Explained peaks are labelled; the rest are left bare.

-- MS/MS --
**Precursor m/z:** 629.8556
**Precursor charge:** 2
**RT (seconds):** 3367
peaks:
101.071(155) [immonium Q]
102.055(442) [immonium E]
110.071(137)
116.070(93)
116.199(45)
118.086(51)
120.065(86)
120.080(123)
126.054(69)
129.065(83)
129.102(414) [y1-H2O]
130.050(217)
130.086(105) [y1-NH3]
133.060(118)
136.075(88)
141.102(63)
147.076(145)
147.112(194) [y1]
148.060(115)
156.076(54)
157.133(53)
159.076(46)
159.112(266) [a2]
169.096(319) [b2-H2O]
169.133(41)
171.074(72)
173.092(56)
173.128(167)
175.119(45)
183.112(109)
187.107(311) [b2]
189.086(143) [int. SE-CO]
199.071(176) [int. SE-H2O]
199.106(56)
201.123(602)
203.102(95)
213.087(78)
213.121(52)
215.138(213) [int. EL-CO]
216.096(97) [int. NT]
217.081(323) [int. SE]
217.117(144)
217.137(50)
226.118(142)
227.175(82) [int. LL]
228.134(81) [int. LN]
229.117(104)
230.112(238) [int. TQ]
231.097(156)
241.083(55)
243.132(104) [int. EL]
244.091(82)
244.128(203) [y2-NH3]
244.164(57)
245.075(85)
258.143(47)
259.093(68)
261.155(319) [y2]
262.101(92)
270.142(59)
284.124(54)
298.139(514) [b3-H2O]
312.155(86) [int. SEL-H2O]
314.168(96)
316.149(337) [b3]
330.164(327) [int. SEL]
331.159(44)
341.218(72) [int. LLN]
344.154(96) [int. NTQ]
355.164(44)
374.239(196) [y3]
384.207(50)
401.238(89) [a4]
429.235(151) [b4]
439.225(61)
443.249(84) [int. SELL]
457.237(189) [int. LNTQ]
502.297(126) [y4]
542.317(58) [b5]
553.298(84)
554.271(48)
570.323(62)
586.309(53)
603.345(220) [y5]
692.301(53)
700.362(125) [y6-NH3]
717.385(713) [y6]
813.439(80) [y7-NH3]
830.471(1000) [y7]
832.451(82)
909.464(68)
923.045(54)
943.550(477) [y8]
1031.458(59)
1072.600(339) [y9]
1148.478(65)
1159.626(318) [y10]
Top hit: VSELLNTQINK
Est. probability: 0.99
Close rivals: none close
Molecular formula: C54H95N15O19; Calculated mass: 1257.6929 Da; Matched intensity: 66%; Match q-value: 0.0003

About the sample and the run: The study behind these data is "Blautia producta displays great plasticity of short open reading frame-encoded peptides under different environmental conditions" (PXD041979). Source organism: Blautia producta ATCC 27340 = DSM 2950. Protein digestion was performed with trypsin. The technique used to fragment the peptides was HCD.